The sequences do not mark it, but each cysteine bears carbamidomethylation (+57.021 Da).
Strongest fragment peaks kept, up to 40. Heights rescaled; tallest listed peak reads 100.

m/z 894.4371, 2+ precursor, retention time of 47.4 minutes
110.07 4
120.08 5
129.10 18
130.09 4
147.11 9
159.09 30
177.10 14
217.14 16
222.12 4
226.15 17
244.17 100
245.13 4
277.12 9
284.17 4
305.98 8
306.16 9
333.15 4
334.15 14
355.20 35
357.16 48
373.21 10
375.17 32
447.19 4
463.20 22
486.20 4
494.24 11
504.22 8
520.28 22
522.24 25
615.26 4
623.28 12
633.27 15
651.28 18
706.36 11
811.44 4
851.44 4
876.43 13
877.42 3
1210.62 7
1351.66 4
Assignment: MIEGFNAVDERELHK, highly likely, 90%
Formula: C77H122N22O25S; Intensity explained: 15%; Cleavages seen: 5 of 14; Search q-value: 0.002; Species: Clostridioides difficile; Neutral mass: 1786.860 Da; Residues whose order the peaks leave open: M1-I2, E3-F5, N6-D9, E10-L13
Peak labels: 110.07 = immonium H; 120.08 = immonium F; 129.10 = y1-H2O; 130.09 = y1-NH3; 147.11 = y1; 217.14 = a2; 245.13 = b2; 284.17 = y2; 623.28 = b11-NH3^2; 811.44 = y6; 1210.62 = y10

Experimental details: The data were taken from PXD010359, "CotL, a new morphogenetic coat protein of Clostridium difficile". Sample source (organism): Clostridioides difficile 630. The peptides come from proteins digested with trypsin. How were the spectra acquired? On Q Exactive HF, using HCD.